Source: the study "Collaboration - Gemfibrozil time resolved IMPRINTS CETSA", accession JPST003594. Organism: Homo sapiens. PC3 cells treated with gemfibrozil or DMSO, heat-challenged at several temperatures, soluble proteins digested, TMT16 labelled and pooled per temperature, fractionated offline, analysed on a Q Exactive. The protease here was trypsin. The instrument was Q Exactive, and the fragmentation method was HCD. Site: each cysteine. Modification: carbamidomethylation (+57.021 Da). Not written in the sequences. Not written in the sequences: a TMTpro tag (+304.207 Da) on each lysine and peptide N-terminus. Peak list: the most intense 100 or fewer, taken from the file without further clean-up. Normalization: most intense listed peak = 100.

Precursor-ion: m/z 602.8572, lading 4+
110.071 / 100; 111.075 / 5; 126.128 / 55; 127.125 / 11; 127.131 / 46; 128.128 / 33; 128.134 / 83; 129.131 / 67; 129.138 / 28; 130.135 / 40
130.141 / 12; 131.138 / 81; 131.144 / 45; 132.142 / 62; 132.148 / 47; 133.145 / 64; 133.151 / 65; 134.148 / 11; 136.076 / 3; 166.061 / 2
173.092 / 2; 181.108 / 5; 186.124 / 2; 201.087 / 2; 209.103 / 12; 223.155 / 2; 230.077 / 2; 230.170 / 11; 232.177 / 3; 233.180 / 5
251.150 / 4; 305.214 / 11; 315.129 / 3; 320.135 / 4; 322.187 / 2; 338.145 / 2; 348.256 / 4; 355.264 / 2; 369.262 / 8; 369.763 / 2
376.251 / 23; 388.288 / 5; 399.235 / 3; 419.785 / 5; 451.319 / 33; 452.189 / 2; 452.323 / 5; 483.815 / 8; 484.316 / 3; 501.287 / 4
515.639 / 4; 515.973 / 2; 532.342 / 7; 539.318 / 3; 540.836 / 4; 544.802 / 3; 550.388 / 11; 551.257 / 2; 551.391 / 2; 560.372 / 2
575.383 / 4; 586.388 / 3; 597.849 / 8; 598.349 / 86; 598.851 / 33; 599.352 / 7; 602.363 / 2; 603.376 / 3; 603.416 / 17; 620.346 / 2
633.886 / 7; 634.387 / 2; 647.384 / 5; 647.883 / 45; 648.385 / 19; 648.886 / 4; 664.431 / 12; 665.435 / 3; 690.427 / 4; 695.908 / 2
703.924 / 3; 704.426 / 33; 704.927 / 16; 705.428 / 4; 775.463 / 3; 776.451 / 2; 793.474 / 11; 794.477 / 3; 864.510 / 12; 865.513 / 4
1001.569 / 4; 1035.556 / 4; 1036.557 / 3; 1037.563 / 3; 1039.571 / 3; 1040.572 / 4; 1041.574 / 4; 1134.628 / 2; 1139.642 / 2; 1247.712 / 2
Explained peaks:
451.32,y1
550.39,y2
664.43,y3
793.47,y4
864.51,y5
1001.57,y6
501.29,y6^2+
369.26,b1^2+
419.79,b2^2+
483.82,b3^2+
540.84,b4^2+
598.35,b5^2+
647.88,b6^2+
704.43,b7^2+
515.64,b8^3+
539.32,b9^3+
620.35,b11^3+
775.46,y4-18
776.45,y4-17
695.91,b7-17^2+
173.09,int. AE-28
181.11,int. HA-28
201.09,int. AE
209.10,int. HA
223.16,int. LH-28
230.08,int. ND
251.15,int. LH
315.13,int. AEN
320.14,int. HAE-18
322.19,int. LHA
338.15,int. HAE
452.19,int. HAEN
110.07,imm H
305.21,intact tag
126.13,tag reporter
127.13,tag reporter
127.13,tag reporter
128.13,tag reporter
128.13,tag reporter
129.13,tag reporter
129.14,tag reporter
130.14,tag reporter
130.14,tag reporter
131.14,tag reporter
131.14,tag reporter
132.14,tag reporter
132.15,tag reporter
133.15,tag reporter
133.15,tag reporter
134.15,tag reporter
111.08,imm H isotope
369.76,b1^2+ isotope
452.32,y1 isotope
484.32,b3^2+ isotope
515.97,b8^3+ isotope
551.39,y2 isotope
598.85,b5^2+ isotope
599.35,b5^2+ 2nd isotope
648.39,b6^2+ isotope
648.89,b6^2+ 2nd isotope
665.44,y3 isotope
704.93,b7^2+ isotope
705.43,b7^2+ 2nd isotope
794.48,y4 isotope
865.51,y5 isotope
Peptide: KTQNDVLHAENVK
Confidence in the match: secure, 99%
Not ruled out: -
Mods: only the fixed ones | Elemental formula: C87[13C]21H181N23[15N]6O31 | Calculated monoisotopic mass: 2407.4005 Da | Error: -0.3 ppm | Bonds covered: 12 of 12 | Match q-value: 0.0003 | Protein match: Radixin (RDX, P35241) | Species: Homo sapiens | Neutral mass: 2407.400 Da